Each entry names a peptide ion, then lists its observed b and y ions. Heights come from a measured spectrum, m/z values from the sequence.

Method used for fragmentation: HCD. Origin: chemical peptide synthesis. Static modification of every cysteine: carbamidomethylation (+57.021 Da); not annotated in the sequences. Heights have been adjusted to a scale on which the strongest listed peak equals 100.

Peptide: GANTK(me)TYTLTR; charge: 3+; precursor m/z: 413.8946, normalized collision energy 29
<pre>
* 556.31 100.0 "y9++"
* 490.30 42.0 "y4"
* 389.25 30.0 "y3"
* 754.41 27.0 "y6"
* 499.29 26.0 "y8++"
* 276.17 23.0 "y2"
* 129.07 21.0 "b2"
* 653.36 19.0 "y5"
* 448.76 14.0 "y7++"
* 175.12 13.0 "y1"
* 587.31 7.0 "b6"
* 896.52 5.0 "y7"
* 486.27 2.0 "b5"
* 591.83 2.0 "y10++"
</pre>

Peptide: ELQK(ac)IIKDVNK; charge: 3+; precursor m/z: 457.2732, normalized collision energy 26
<pre>
* 500.31 100.0 "y8++"
* 564.34 53.0 "y9++"
* 415.26 30.0 "y7++"
* 555.33 28.0 "b9++"
* 302.18 18.0 "y5++"
* 603.35 18.0 "y5"
* 358.72 17.0 "y6++"
* 475.25 16.0 "y4"
* 716.43 11.0 "y6"
* 360.22 8.0 "y3"
* 147.11 6.0 "y1"
* 261.16 6.0 "y2"
* 620.88 6.0 "y10++"
* 829.51 5.0 "y7"
* 243.13 3.0 "b2"
</pre>

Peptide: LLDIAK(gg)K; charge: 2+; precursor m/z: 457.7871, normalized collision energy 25
<pre>
* 688.40 100.0 "y5"
* 227.18 24.0 "b2"
* 801.48 19.0 "y6"
* 460.29 18.0 "y3"
* 573.37 13.0 "y4"
* 342.20 12.0 "b3"
* 389.25 7.0 "y2"
* 401.25 6.0 "y6++"
* 147.11 5.0 "y1"
* 455.29 2.0 "b4"
* 768.46 2.0 "b6"
</pre>

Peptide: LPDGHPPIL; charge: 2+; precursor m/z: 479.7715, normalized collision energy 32
<pre>
* 439.29 100.0 "y4"
* 423.23 53.0 "y8++"
* 357.68 37.0 "b7++"
* 845.45 26.0 "y8"
* 748.40 21.0 "y7"
* 132.10 20.0 "y1"
* 714.36 17.0 "b7"
* 520.25 13.0 "b5"
* 211.14 10.0 "b2"
* 342.24 10.0 "y3"
* 617.30 10.0 "b6"
* 827.44 8.0 "b8"
* 633.37 6.0 "y6"
* 245.19 4.0 "y2"
* 414.22 4.0 "b8++"
* 309.16 3.0 "b6++"
* 576.35 2.0 "y5"
</pre>

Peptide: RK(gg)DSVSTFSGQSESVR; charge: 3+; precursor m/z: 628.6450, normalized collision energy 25
<pre>
* 849.41 100.0 "y8"
* 762.37 77.0 "y7"
* 577.29 43.0 "y5"
* 996.47 30.0 "y9"
* 700.37 28.0 "b5"
* 888.45 25.0 "b7"
* 561.78 24.0 "b9++"
* 518.26 19.0 "b8++"
* 705.35 19.0 "y6"
* 787.41 19.0 "b6"
* 498.74 16.0 "y9++"
* 1035.52 14.0 "b8"
* 490.26 13.0 "y4"
* 444.73 12.0 "b7++"
* 654.32 10.0 "b11++"
* 361.22 9.0 "y3"
* 425.21 8.0 "y8++"
* 1097.52 8.0 "y10"
* 590.29 7.0 "b10++"
* 697.84 6.0 "b12++"
* 1184.55 6.0 "y11"
* 175.12 5.0 "y1"
* 394.21 5.0 "b6++"
* 549.26 4.0 "y10++"
* 1122.55 4.0 "b9"
* 1179.58 4.0 "b10"
* 350.69 3.0 "b5++"
* 353.18 3.0 "y6++"
* 592.78 3.0 "y11++"
* 601.31 3.0 "b4"
* 274.19 2.0 "y2"
* 514.27 2.0 "b3"
* 381.69 1.0 "y7++"
</pre>